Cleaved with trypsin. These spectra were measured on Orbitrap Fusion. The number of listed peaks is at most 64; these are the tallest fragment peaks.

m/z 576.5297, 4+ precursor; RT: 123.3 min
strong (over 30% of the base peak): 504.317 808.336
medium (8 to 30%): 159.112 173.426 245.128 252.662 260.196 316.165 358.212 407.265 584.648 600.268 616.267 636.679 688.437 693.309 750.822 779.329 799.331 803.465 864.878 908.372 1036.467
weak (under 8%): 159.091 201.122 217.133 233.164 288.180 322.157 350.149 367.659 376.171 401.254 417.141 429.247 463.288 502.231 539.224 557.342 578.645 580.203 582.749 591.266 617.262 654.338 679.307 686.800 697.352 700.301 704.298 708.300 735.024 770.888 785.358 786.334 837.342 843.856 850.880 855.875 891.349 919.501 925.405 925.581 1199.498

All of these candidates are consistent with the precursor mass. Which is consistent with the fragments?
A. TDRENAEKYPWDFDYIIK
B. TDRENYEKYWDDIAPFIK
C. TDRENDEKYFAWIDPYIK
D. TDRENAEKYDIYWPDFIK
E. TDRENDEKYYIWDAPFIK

Option B. The matched b and y ions number 3 for A, 17 for B, 3 for C, 4 for D and 8 for E.

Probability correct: 99%
Peak annotations:
- 808.34: b12^2
- 504.32: y4
- 908.37: b7
- 245.13: int(PF)
- 252.66: y4^2
- 750.82: b11^2
- 260.20: y2
- 407.27: y3
- 1036.47: b8
- 600.27: b9^2
- 616.27: b5
- 799.33: b12-H2O^2
- 688.44: y6
- 693.31: b10^2
- 779.33: b6
- 864.88: b13^2
- 358.21: int(PFI)
- 316.17: int(APF)
- 803.47: y7
- 159.09: imm(W)
- 580.20: int(YWDD)
- 217.13: int(PF-CO)
- 288.18: y5^2
- 350.15: int(YW)
- 429.25: int(IAPF)
- 417.14: int(WDD)
- 855.88: b13-H2O^2
- 591.27: b9-H2O^2
- 891.35: b7-NH3
- 539.22: b12^3